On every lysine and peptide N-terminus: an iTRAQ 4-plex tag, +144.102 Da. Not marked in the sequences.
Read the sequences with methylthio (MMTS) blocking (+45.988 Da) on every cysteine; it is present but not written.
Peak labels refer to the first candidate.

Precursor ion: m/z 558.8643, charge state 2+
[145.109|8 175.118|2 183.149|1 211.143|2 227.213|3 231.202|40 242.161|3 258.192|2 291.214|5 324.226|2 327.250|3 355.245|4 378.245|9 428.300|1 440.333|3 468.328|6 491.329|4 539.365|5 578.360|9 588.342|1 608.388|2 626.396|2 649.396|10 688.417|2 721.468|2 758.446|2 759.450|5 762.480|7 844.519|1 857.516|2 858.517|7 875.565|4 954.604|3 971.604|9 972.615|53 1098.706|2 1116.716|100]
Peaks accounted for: 291.214 y1+ | 378.245 y2+ | 491.329 y3+ | 578.360 y4+ | 649.396 y5+ | 762.480 y6+ | 875.565 y7+ | 242.161 b1+ | 355.245 b2+ | 468.328 b3+ | 539.365 b4+ | 626.396 b5+ | 608.388 b5-H2O+ | 721.468 b6-H2O+ | 327.250 a2+ | 440.333 a3+ | 1116.716 parent+ | 145.109 whole tag
What it could be:
- PLLASLSK (99%)
Theoretical neutral mass: 1115.7158 Da
Explained intensity: 57%
Bond coverage: 7 of 7
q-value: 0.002
Stretches of unproven order: none

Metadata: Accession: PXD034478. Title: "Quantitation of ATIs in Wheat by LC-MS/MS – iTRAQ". Species listed for the study: Triticum aestivum and Triticum turgidum subsp. durum. Experimental condition: material: wholemeal flour (grain); extract: total extractable protein (50% 1-propanol, Tris-HCl, DTT), tryptic peptides; itraq mix: control cultivar (114, 116) and ATI-silenced line (115, 117). Enzymatic digestion was performed using trypsin. Instrument: Q Exactive HF.